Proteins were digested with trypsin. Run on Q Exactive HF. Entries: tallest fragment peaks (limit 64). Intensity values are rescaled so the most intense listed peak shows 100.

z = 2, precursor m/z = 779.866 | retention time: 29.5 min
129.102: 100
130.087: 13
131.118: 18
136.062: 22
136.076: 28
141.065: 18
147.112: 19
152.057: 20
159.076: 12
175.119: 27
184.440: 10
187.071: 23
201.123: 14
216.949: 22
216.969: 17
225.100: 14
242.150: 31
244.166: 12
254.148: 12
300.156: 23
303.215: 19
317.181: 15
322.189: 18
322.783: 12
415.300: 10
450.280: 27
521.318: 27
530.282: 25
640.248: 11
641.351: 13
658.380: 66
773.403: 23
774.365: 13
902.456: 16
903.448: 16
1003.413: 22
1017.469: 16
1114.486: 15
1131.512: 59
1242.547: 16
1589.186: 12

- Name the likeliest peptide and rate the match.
  ADLQNDEDHAFRK
Match confidence: 0.99
Other contenders: -

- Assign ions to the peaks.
  m/z 129.102: y(1)-H2O
m/z 130.087: y(1)-NH3
m/z 147.112: y(1)
m/z 159.076: a(2)
m/z 187.071: b(2)
m/z 242.150: int(LQ)
m/z 300.156: b(3)
m/z 303.215: y(2)
m/z 450.280: y(3)
m/z 521.318: y(4)
m/z 640.248: b(6)-NH3
m/z 641.351: y(5)-NH3
m/z 658.380: y(5)
m/z 773.403: y(6)
m/z 902.456: y(7)
m/z 1017.469: y(8)
m/z 1114.486: y(9)-NH3
m/z 1131.512: y(9)
m/z 1242.547: y(10)-NH3

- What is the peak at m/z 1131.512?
  mz=1131.512; ion=y(9); description=the last 9 residues (NDEDHAFRK), charge 1+